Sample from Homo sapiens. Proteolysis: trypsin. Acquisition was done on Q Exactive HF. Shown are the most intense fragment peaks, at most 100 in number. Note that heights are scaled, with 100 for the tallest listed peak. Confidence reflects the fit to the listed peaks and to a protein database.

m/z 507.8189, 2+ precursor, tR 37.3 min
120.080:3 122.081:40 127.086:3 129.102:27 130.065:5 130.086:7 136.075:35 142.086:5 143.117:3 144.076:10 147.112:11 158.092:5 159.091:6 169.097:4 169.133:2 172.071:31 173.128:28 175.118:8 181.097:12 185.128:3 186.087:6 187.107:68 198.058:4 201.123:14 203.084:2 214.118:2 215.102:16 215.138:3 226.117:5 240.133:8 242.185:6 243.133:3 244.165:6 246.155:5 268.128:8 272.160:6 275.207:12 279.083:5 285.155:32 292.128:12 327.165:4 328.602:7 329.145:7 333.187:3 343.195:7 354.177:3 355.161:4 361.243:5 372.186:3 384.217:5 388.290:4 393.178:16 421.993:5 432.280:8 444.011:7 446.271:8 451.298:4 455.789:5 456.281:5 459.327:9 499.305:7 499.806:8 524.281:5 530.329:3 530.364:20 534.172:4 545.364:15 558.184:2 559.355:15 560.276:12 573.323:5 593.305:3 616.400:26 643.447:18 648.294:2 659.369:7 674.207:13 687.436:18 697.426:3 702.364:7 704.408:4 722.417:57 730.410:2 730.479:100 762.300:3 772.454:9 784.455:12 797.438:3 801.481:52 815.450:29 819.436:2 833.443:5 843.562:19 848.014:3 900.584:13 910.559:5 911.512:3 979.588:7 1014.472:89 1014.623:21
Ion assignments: 147.112 y1, 275.207 y2, 388.290 y3, 459.327 y4, 530.364 y5, 643.447 y6, 730.479 y7, 843.562 y8, 900.584 y9, 172.071 b2, 285.155 b3, 372.186 b4, 129.102 y1-H2O, 130.086 y1-NH3, 268.128 b3-NH3, 354.177 b4-H2O, 355.161 b4-NH3, 722.417 b8-H2O, 144.076 a2, 499.305 precursor-NH3^2, 1014.623 precursor, 272.160 int SLA, 343.195 int SLAA, 499.806 precursor-NH3^2 iso1
Peptide: NGLSLAALKK
Confidence in the match: confident, 99%
Intensity explained: 36%